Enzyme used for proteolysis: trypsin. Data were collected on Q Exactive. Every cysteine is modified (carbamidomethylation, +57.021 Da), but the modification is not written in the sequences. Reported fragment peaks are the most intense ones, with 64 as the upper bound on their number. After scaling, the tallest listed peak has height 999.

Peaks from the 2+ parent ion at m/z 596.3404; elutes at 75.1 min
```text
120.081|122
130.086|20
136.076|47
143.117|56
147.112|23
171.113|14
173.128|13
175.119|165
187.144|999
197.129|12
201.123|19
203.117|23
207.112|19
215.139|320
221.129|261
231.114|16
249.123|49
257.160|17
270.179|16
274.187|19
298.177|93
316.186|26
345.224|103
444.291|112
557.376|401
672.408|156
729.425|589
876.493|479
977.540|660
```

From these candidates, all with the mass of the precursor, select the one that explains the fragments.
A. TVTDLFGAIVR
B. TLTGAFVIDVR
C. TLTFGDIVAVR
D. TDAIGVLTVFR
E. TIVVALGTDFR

C. Series b and y, matched ions: 3 for A, 6 for B, 11 for C, 1 for D and 3 for E.

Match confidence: near certain
Fragment annotation: {"immonium F": 120.08, "int(VA-CO)": 143.12, "int(VA)": 171.11, "y1": 175.12, "a2": 187.14, "b2-H2O": 197.13, "b2": 215.14, "int(TF-CO)": 221.13, "int(TF-H2O)": 231.11, "int(TF)": 249.12, "y2-NH3": 257.16, "int(VAV)": 270.18, "y2": 274.19, "b3-H2O": 298.18, "b3": 316.19, "y3": 345.22, "y4": 444.29, "y5": 557.38, "y6": 672.41, "y7": 729.43, "y8": 876.49, "y9": 977.54}